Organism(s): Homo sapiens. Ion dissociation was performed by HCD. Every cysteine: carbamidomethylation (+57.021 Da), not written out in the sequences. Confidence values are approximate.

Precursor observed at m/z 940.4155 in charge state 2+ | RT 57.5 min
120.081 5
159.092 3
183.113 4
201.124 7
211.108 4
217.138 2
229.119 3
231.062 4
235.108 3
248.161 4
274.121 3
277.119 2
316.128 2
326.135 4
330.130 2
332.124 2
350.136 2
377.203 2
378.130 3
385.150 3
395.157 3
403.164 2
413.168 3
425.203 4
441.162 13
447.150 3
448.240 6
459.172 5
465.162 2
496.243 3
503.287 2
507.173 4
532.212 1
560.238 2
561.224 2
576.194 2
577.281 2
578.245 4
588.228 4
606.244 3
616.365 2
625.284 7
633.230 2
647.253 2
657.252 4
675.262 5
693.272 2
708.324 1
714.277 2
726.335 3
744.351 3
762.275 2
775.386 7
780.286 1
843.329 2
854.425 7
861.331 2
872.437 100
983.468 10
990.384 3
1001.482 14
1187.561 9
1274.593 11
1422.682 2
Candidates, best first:
1. EVDDFSWEPPTEAETK 99%
Mods: none | Bond coverage: 11 of 15 | Precursor neutral mass: 1878.816 Da
Fragment annotation: 872.437 (y8) | 1001.482 (y9) | 441.162 (b4-H2O) | 1274.593 (y11) | 983.468 (y9-H2O) | 1187.561 (y10) | 625.284 (int(PPTEAE)) | 854.425 (y8-H2O) | 775.386 (y7) | 201.124 (a2) | 448.240 (y4) | 459.172 (b4) | 120.081 (imm(F)) | 675.262 (b6-H2O) | 326.135 (b3-H2O) | 248.161 (y2) | 211.108 (b2-H2O) | 425.203 (int(EPPT)) | 231.062 (int(DD)) | 588.228 (b5-H2O) | 578.245 (a5) | 496.243 (int(PPTEA)) | 378.130 (int(DDF)) | 229.119 (b2) | 990.384 (b8-H2O) | 235.108 (int(FS)) | 159.092 (imm(W)) | 606.244 (b5) | 385.150 (int(SWE-H2O)) | 274.121 (int(SW)) | 330.130 (int(VDD)) | 332.124 (int(DFS-H2O)) | 693.272 (b6) | 577.281 (y5) | 465.162 (int(DDFS)) | 350.136 (int(DFS)) | 316.128 (int(WE)) | 403.164 (int(SWE)) | 377.203 (y3)